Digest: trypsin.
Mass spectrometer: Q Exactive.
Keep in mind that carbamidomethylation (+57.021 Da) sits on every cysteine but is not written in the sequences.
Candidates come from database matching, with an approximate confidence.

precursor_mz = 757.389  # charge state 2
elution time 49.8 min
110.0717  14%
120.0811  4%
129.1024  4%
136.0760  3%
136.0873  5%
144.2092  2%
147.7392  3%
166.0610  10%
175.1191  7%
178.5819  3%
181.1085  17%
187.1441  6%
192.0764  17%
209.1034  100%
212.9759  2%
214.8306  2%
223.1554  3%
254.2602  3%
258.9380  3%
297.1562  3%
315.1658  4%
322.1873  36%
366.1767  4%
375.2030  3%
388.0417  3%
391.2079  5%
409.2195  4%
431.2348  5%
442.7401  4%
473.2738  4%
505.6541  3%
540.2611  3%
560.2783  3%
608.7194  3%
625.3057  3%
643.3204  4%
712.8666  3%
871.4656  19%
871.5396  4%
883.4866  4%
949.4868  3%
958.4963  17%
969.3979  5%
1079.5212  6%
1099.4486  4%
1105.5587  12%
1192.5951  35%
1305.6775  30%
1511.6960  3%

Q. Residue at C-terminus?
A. R (arginine).

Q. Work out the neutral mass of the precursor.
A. 1512.763 Da. Working: subtract the proton mass 1.00728 from the m/z, then multiply by 2.

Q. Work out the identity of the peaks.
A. 110.0717 (immonium H); 120.0811 (immonium F); 175.1191 (y1); 181.1085 (a2); 209.1034 (b2); 322.1873 (b3); 391.2079 (b4-H2O); 409.2195 (b4); 431.2348 (y3); 560.2783 (y4); 625.3057 (b6-H2O); 643.3204 (b6); 712.8666 (y12-H2O 2+); 871.4656 (y7); 958.4963 (y8); 1105.5587 (y9); 1192.5951 (y10); 1305.6775 (y11)

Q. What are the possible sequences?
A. AHISFSPTLEQQR 99%

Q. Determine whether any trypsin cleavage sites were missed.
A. Missed sites: 0.

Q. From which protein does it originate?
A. Inter-alpha-trypsin inhibitor heavy chain H3 (A0A8P4KAF5), residues 235 to 247; the same sequence is also encoded elsewhere (other genes: 5).